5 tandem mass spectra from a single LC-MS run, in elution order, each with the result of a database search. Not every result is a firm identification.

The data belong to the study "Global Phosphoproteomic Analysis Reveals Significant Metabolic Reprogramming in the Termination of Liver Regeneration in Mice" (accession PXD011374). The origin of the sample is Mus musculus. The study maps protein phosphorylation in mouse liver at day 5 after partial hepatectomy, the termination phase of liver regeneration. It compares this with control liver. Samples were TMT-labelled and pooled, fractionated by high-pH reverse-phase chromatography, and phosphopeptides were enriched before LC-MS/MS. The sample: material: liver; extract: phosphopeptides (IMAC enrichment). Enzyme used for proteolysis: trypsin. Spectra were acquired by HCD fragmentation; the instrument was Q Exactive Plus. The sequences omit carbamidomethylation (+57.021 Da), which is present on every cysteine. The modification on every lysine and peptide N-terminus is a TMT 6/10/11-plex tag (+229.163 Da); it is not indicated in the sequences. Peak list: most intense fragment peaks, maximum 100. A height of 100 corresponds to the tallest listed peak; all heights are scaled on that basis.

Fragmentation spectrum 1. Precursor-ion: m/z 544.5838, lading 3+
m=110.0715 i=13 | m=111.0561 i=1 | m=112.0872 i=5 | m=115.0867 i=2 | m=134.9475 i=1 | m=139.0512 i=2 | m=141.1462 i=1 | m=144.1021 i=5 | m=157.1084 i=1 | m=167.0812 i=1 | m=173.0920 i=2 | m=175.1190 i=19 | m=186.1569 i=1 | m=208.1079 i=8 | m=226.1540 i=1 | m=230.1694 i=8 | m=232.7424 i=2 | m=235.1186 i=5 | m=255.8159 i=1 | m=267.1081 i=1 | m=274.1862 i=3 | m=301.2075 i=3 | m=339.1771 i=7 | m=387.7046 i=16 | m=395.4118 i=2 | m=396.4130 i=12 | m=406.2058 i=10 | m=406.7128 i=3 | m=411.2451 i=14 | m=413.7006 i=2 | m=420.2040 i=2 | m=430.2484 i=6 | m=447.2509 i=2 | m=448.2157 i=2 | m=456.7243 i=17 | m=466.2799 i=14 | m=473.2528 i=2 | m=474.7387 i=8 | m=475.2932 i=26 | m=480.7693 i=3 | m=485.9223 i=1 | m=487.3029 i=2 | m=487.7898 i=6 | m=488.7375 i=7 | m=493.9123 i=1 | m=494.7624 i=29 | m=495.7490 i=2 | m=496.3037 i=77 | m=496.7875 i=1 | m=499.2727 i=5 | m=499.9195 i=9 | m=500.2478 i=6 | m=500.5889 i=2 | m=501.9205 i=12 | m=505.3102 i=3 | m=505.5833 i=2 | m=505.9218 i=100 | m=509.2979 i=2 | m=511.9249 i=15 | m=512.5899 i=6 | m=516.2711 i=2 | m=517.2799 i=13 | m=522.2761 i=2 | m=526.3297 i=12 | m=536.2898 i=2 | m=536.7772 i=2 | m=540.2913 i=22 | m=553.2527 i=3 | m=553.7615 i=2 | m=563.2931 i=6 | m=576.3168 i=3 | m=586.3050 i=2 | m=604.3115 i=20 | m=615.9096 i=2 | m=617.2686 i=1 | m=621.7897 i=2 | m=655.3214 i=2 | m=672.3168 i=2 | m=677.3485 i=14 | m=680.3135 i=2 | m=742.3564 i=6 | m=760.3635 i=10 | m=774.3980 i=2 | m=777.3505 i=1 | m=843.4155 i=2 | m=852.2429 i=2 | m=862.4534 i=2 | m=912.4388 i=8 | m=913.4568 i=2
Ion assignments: 175.1190 y1 +R | 274.1862 y2 +V | 411.2451 y3 +H | 540.2913 y4 +E | 677.3485 y5 +H | 339.1771 y5++ | 774.3980 y6 +P | 387.7046 y6++ | 301.2075 b1 +A | 430.2484 b2 +E | 517.2799 b3 +S | 604.3115 b4 +S | 157.1084 y1-H2O | 522.2761 y4-H2O | 843.4155 y7-H3PO4 | 499.2727 b3-H2O | 586.3050 b4-H2O | 760.3635 b6-H3PO4 | 576.3168 a4 | 511.9249 precursor-H3PO4+++ | 110.0715 H immonium | 112.0872 R-NH3 immonium | 230.1694 intact tag
Top hit: AESSSS[Phospho]PHEHVR (prob. 0.80); AESS[Phospho]SSPHEHVR (prob. 0.10); AESSS[Phospho]SPHEHVR (prob. 0.05)
Same sequence; the site is what is uncertain.

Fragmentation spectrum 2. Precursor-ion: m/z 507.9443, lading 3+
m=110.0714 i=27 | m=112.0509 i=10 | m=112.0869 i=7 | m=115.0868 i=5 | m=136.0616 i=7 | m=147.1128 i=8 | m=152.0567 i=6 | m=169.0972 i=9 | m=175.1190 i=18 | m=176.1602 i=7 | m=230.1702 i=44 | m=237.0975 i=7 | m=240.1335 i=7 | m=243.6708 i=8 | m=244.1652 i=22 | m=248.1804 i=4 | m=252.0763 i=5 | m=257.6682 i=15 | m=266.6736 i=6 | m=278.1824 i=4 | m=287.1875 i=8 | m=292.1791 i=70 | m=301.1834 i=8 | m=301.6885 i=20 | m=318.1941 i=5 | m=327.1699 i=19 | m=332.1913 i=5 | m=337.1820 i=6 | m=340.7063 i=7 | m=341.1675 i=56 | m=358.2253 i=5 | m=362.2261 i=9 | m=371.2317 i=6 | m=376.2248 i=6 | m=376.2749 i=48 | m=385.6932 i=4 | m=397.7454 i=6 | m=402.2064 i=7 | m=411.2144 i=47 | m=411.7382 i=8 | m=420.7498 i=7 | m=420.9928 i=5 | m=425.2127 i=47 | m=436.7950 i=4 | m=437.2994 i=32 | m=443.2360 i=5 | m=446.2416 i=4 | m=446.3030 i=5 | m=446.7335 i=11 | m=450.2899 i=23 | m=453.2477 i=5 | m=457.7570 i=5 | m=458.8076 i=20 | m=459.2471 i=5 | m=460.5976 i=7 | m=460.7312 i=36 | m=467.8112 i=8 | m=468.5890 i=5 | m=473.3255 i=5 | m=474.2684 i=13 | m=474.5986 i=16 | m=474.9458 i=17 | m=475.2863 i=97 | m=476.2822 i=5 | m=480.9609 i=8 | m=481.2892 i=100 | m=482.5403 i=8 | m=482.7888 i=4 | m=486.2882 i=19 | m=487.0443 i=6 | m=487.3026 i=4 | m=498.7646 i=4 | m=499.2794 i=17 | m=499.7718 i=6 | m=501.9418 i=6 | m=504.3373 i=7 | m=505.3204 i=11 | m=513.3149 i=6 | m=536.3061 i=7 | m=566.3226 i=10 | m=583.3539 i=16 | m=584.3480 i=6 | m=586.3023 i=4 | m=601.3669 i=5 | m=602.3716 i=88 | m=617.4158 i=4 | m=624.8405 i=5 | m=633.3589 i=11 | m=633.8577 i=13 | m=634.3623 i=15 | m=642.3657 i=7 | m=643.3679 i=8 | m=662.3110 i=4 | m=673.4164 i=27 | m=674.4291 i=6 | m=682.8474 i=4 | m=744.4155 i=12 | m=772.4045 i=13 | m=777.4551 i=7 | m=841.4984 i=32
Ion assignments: 376.2749 y1 +K | 505.3204 y2 +E | 602.3716 y3 +P | 301.6885 y3++ | 841.4984 y6 +PAA | 358.2253 b1 +Q | 257.6682 b2++ +R | 341.1675 b3++ +S[Phospho] | 425.2127 b5++ +PA | 460.7312 b6++ +A | 487.3026 y2-H2O | 583.3539 b3-H3PO4 | 292.1791 b3-H3PO4++ | 340.7063 b4-H3PO4++ | 376.2248 b5-H3PO4++ | 411.7382 b6-H3PO4++ | 475.2863 precursor-H3PO4+++ | 501.9418 precursor-H2O+++ | 169.0972 PA internal | 240.1335 PAA internal | 112.0869 R-NH3 immonium | 230.1702 intact tag
Top hit: QRS[Phospho]PAAPEK (prob. 0.99)

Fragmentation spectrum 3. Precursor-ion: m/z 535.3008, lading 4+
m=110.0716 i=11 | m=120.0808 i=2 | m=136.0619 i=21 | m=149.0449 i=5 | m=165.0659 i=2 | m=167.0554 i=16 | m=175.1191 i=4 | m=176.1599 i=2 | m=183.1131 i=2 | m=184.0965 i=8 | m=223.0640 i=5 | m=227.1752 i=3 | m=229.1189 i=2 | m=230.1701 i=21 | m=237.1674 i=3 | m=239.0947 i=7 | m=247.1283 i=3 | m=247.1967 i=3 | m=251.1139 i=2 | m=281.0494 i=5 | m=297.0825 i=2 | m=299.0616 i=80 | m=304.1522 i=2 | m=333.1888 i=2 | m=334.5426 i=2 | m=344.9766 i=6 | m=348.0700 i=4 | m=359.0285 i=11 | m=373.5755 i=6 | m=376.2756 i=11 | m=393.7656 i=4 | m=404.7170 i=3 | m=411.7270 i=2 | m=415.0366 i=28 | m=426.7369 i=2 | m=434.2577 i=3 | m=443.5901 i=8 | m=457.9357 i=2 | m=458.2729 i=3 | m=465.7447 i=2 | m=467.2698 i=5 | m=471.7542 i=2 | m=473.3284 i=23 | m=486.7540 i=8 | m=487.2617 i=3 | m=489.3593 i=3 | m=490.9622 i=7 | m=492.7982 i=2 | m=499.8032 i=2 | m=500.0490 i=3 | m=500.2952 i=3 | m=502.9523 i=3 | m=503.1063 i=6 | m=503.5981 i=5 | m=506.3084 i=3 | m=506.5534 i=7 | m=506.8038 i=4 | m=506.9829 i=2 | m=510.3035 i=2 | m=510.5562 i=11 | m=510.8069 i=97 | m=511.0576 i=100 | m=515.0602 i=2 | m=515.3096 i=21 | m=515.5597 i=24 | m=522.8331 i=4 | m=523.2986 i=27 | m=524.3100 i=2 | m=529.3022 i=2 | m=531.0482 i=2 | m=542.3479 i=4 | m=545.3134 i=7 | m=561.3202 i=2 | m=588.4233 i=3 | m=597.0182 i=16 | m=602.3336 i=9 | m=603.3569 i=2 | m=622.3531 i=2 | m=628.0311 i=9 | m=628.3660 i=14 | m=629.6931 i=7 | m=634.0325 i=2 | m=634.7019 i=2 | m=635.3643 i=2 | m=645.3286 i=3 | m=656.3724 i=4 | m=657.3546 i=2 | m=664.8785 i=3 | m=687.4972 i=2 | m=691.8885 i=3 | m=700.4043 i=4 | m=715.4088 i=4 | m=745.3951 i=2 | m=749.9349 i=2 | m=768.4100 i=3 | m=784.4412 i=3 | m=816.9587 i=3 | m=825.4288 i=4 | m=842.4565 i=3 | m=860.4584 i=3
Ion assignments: 376.2756 y1 +K | 473.3284 y2 +P | 237.1674 y2++ | 334.5426 b4+++ | 664.8785 b7++ +PTE | 443.5901 b7+++ | 700.4043 b8++ +A | 467.2698 b8+++ | 749.9349 b9++ +V | 500.2952 b9+++ | 542.3479 y3-H3PO4 | 816.9587 y10-H2O++ | 492.7982 b4-NH3++ | 656.3724 b7-NH3++ | 691.8885 b8-NH3++ | 784.4412 b10-H3PO4++ | 510.8069 precursor-H3PO4++++ | 531.0482 precursor-NH3++++ | 230.1701 intact tag | 511.0576 precursor-H3PO4++++ 13C
Top hit: EEKRPTEAVS[Phospho]PK (prob. 0.95)

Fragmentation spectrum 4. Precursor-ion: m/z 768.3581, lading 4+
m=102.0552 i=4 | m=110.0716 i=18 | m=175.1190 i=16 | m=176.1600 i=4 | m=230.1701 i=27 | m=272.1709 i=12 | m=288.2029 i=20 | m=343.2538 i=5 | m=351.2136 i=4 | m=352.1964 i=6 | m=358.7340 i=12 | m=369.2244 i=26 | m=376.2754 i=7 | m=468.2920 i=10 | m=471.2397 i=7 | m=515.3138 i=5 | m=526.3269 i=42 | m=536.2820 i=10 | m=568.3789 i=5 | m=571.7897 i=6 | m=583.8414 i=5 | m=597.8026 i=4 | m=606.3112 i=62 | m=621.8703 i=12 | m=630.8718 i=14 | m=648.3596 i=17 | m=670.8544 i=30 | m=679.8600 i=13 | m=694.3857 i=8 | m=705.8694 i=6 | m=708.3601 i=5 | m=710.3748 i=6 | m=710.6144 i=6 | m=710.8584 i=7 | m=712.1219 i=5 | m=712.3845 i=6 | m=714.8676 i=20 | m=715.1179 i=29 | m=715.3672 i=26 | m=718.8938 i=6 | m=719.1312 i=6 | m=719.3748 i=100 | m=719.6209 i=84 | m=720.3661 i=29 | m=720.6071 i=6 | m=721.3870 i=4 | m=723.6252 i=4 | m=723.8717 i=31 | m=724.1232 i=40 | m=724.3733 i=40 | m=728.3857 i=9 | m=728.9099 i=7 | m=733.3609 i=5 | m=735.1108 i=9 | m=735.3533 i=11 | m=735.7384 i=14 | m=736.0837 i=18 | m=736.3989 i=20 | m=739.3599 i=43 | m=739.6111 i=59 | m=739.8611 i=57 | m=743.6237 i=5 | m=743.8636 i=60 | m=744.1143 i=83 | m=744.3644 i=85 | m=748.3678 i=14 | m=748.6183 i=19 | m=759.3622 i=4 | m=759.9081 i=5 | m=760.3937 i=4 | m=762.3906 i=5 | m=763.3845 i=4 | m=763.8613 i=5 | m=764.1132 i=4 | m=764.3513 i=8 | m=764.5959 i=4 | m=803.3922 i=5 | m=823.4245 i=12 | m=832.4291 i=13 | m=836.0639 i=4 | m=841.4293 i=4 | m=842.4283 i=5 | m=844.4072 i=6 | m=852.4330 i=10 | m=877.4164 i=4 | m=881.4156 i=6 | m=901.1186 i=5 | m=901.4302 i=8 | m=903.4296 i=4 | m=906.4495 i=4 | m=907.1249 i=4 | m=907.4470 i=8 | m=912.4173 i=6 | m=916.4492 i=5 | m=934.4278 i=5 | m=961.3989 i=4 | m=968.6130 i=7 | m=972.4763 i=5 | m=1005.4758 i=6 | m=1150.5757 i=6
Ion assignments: 175.1190 y1 +R | 272.1709 y2 +P | 369.2244 y3 +P | 468.2920 y4 +V | 694.3857 y6 +PE | 526.3269 y7++ +K | 583.8414 y8++ +D | 648.3596 y9++ +E | 705.8694 y10++ +D | 881.4156 y13++ +PSS[Phospho] | 343.2538 b1 +I | 536.2820 b7++ | 351.2136 y3-H2O | 352.1964 y3-NH3 | 832.4291 y13-H3PO4++ | 760.3937 b5-H2O | 606.3112 b9-H3PO4++ | 961.3989 b15-H3PO4++ | 743.8636 precursor-H3PO4++++ | 763.8613 precursor-H2O++++ | 102.0552 E immonium | 110.0716 H immonium | 230.1701 intact tag | 744.1143 precursor-H3PO4++++ 13C | 744.3644 precursor-H3PO4++++ 13C2 | 764.1132 precursor-H2O++++ 13C
Top hit: ISSCTHRAS[Phospho]PSS[Phospho]DEDKPEVPPR (prob. 0.70); ISSCTHRAS[Phospho]PS[Phospho]SDEDKPEVPPR (prob. 0.25)
Same sequence; the site is what is uncertain.

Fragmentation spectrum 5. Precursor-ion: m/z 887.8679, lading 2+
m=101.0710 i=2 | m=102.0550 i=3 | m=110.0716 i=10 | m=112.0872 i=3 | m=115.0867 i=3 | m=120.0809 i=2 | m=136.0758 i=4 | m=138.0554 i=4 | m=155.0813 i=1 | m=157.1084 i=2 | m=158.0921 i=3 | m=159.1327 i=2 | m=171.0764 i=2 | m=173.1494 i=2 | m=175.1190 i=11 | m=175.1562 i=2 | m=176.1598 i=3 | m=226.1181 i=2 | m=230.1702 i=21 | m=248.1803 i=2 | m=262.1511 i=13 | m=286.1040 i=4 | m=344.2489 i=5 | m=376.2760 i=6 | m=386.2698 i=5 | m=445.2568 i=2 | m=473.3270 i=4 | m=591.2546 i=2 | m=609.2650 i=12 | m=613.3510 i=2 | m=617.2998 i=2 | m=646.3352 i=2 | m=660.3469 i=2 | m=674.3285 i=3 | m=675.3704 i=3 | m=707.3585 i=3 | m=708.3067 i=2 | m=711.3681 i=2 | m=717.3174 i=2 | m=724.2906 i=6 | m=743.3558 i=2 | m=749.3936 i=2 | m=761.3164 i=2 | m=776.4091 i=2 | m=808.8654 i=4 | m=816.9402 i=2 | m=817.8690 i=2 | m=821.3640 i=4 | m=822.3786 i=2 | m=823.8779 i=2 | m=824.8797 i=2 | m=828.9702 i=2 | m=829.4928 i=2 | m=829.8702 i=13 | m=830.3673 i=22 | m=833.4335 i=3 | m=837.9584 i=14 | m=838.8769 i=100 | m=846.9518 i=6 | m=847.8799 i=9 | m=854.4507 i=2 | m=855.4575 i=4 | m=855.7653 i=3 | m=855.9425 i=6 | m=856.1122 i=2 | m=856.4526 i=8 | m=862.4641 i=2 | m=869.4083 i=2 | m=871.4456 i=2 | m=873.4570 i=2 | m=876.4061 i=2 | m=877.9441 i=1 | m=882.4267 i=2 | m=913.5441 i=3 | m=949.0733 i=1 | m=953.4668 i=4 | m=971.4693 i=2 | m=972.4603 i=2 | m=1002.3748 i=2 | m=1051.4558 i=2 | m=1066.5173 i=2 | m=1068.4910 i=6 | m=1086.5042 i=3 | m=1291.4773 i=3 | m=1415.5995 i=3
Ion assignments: 175.1190 y1 +R | 262.1511 y2 +S | 609.2650 y5 +SME | 724.2906 y6 +D | 1002.3748 y8 +YD | 386.2698 b1 +R | 1051.4558 b6 | 157.1084 y1-H2O | 158.0921 y1-NH3 | 591.2546 y5-H2O | 1291.4773 y11-H3PO4 | 675.3704 b4-H3PO4 | 953.4668 b6-H3PO4 | 1068.4910 b7-H3PO4 | 1415.5995 b10-H3PO4 | 708.3067 b10-H3PO4++ | 838.8769 precursor-H3PO4++ | 102.0550 E immonium | 112.0872 R-NH3 immonium | 136.0758 Y immonium | 230.1702 intact tag
Top hit: RGYS[Phospho]YDDSMESR (prob. 0.98)